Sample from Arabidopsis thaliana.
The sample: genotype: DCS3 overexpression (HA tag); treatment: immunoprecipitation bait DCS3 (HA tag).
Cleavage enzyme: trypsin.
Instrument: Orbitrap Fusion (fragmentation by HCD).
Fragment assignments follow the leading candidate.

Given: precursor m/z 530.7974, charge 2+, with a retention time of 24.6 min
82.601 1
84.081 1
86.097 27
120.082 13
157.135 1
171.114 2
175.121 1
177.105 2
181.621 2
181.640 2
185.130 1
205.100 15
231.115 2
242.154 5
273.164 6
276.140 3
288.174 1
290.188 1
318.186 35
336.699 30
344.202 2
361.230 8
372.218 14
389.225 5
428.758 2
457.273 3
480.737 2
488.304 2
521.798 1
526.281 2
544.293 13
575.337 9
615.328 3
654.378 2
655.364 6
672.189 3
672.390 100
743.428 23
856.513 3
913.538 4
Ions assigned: 84.081 [immonium K-NH3], 86.097 [immonium L/I], 120.082 [immonium F], 157.135 [LA-CO internal], 171.114 [GL internal], 177.105 [a2], 185.130 [LA internal], 205.100 [b2], 242.154 [GLA internal], 288.174 [y5++], 290.188 [a3], 318.186 [b3], 336.699 [y6++], 361.230 [a4], 372.218 [y7++], 389.225 [b4], 428.758 [y8++], 457.273 [y9++], 488.304 [y4], 521.798 [precursor-H2O++], 526.281 [PSANR internal], 575.337 [y5], 654.378 [y6-H2O], 655.364 [y6-NH3], 672.390 [y6], 743.428 [y7], 856.513 [y8], 913.538 [y9]
Assignment: FGLAPSANRK (near certain, 99%)
Modified residues: none; Formula: C47H77N15O13; Precursor error: -2.1 ppm; Intensity explained: 89%; Bond coverage: 6 of 9; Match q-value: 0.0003; Neutral mass: 1059.580 Da